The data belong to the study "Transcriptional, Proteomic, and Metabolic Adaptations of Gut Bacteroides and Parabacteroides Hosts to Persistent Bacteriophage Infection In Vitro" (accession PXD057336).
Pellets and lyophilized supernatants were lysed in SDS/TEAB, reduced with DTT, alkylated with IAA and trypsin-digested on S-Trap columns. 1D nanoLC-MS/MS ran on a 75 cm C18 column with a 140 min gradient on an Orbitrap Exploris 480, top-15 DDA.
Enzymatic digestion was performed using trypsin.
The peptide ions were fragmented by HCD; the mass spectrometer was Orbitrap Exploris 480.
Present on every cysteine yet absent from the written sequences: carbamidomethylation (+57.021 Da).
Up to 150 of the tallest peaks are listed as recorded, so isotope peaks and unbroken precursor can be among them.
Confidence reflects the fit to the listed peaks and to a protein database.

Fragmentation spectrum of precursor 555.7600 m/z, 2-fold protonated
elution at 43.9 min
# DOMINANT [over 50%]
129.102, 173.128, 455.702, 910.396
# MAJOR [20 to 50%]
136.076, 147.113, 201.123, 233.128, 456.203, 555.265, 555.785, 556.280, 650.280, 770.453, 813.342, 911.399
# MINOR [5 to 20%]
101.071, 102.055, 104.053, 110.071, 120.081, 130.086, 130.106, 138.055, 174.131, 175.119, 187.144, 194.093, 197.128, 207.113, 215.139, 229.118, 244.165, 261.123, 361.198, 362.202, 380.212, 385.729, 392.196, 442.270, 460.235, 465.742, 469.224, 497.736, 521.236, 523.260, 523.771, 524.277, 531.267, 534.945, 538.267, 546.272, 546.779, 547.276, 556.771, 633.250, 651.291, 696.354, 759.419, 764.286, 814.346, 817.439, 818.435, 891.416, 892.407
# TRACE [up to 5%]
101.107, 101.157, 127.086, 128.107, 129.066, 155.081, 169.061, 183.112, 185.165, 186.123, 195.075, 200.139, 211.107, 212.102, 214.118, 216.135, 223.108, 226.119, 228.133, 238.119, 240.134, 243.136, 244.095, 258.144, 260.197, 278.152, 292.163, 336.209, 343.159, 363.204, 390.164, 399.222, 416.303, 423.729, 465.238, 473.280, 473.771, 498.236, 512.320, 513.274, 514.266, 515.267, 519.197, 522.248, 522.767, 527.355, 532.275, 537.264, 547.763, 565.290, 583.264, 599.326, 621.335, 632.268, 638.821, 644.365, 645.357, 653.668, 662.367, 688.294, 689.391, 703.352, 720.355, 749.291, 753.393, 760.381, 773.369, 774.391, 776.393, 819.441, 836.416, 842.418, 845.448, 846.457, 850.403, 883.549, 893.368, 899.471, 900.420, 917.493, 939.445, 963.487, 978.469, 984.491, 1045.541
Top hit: TVPYEENMK (0.99)
PTMs: none
Formula: C48H75N11O17S
Error: -0.8 ppm
Share of listed intensity explained: 47%
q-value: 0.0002
Fragment matches:
y1	147.113
y2	278.152
y3	392.196
y4	521.236
y4++	261.123
y5	650.280
y6	813.342
y7	910.396
y7++	455.702
b2	201.123
y1-H2O	129.102
y1-NH3	130.086
y5-H2O	632.268
y5-NH3	633.250
y7-NH3	893.368
b2-H2O	183.112
a2	173.128
VP internal	197.128
PYE internal	390.164
PYEENM internal	764.286
imm(K)	101.107
imm(E)	102.055
imm(M)	104.053
imm(Y)	136.076
y1-H2O isotope	130.106
a2 isotope	174.131
y7++ isotope	456.203
y6 isotope	814.346
y7 isotope	911.399